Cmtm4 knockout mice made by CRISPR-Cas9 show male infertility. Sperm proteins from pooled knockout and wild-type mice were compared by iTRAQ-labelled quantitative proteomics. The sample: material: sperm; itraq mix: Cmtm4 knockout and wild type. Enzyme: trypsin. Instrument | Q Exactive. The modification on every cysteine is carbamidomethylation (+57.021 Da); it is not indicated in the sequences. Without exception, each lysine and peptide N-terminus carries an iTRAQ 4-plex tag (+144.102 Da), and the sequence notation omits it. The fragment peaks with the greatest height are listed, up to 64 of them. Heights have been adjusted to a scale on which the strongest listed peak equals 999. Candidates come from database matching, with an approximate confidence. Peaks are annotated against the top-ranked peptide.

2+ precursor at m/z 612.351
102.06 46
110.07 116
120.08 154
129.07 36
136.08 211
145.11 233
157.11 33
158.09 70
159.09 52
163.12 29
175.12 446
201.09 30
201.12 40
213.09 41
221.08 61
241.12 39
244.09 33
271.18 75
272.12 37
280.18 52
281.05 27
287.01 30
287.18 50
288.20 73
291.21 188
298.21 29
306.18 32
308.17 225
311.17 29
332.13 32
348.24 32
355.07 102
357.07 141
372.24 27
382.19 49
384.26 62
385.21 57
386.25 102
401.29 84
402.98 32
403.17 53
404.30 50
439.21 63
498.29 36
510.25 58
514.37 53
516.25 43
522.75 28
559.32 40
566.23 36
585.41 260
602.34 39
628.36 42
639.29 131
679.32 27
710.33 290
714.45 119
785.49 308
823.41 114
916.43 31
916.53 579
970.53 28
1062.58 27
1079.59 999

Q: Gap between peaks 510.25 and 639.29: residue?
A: The spacing of 129.04 matches glutamate (E), whose residue mass is 129.04.

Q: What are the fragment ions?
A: 102.06 is imm. E | 136.08 is imm. Y | 145.11 is cleaved tag | 157.11 is y(1)-H2O | 158.09 is y(1)-NH3 | 175.12 is y(1) | 201.09 is int(AE) | 271.18 is y(2)-NH3 | 272.12 is int(AEA) | 280.18 is a(1) | 288.20 is y(2) | 298.21 is int(ALL) | 308.17 is b(1) | 332.13 is int(MAE) | 384.26 is y(3)-NH3 | 385.21 is int(AEAL) | 401.29 is y(3) | 403.17 is int(MAEA) | 439.21 is b(2) | 510.25 is b(3) | 514.37 is y(4) | 585.41 is y(5) | 639.29 is b(4) | 710.33 is b(5) | 714.45 is y(6) | 785.49 is y(7) | 823.41 is b(6) | 916.53 is y(8)

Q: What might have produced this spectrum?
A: YMAEALLLR, 0.99

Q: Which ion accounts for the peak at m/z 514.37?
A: m/z: 514.37 | Ion: y(4) | Description: the last 4 residues (LLLR), charge 1+